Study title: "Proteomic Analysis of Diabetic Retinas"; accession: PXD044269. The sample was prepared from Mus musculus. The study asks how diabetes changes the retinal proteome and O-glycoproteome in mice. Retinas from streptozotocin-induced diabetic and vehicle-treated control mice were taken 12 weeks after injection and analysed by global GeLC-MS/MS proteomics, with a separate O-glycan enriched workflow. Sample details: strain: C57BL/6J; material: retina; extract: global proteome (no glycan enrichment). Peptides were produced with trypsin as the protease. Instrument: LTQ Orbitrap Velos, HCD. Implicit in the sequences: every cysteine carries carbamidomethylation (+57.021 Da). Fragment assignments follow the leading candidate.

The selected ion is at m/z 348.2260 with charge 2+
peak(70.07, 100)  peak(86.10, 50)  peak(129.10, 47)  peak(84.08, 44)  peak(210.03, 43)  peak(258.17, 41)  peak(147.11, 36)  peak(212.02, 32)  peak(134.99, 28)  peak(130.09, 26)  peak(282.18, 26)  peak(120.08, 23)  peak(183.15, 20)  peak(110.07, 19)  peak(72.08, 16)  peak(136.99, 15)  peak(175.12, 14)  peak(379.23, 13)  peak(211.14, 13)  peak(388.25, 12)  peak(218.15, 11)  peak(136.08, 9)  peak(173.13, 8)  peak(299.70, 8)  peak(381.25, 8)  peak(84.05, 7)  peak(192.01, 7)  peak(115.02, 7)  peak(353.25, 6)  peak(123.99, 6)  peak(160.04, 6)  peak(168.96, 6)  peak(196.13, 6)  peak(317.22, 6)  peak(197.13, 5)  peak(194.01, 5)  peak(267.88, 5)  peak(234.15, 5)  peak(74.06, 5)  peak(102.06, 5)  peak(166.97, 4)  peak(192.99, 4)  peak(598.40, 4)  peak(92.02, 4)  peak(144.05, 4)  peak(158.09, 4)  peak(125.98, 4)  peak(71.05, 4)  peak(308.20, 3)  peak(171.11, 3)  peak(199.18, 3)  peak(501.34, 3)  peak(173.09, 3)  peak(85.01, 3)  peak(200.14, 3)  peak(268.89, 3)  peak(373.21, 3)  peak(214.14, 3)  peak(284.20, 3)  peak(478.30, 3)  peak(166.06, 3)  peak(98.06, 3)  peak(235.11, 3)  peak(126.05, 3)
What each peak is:
imm. P	70.07
imm. V	72.08
imm. K-NH3	84.08
imm. L/I	86.10
y1-H2O	129.10
y1-NH3	130.09
y1	147.11
y2-H2O	200.14
y2	218.15
b3	282.18
int. PLP	308.20
y3	317.22
b4	379.23
int. LPVA	381.25
b5	478.30
Proposed sequence: APLPVAK (85%)
PTMs: none; Formula: C33H58N8O8; Precursor error: -0.5 ppm; Matched intensity: 47%; Species: Mus musculus; Neutral mass: 694.437 Da; Order not fixed by the main ion series: A1-L3